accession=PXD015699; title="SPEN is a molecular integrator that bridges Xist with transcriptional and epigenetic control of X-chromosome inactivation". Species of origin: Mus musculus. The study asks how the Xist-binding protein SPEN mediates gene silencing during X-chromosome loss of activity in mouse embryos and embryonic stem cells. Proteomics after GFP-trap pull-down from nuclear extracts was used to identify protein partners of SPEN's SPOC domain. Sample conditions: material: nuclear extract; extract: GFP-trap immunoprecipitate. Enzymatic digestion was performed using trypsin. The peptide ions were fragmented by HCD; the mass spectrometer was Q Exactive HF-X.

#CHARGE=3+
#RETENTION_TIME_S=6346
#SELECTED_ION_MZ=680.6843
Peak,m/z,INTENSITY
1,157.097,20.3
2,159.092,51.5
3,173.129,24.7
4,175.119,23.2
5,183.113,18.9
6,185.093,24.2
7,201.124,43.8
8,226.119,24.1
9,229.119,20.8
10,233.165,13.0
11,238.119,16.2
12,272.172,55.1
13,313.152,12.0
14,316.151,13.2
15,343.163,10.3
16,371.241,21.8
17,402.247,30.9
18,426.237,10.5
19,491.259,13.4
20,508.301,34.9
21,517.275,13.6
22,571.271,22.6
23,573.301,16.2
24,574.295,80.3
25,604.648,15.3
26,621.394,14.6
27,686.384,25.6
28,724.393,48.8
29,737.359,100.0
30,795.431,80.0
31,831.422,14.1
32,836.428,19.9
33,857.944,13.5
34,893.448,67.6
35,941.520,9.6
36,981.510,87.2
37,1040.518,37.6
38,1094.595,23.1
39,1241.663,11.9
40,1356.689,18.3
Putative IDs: {"LDPSASLDFLWACIHVPR": "99%"}
Molecular formula: C94H142N24O25S
Calculated mass: 2039.0299 Da
Precursor mass error: +0.6 ppm
Backbone bonds with an ion: 13 of 17
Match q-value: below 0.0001
From protein: Integrator complex subunit 1 (Ints1, Q6P4S8)
Species: Mus musculus
Peak identities: [(175.119, "y1"), (272.172, "y2"), (371.241, "y3"), (508.301, "y4"), (724.393, "y6"), (795.431, "y7"), (981.510, "y8"), (491.259, "y8^2+"), (1094.595, "y9"), (1241.663, "y10"), (1356.689, "y11"), (857.944, "y15^2+"), (604.648, "y16^3+"), (229.119, "b2"), (571.271, "b6"), (201.124, "a2"), (157.097, "PS-CO internal"), (185.093, "PS internal"), (316.151, "SLD internal"), (343.163, "PSAS internal"), (159.092, "imm W")]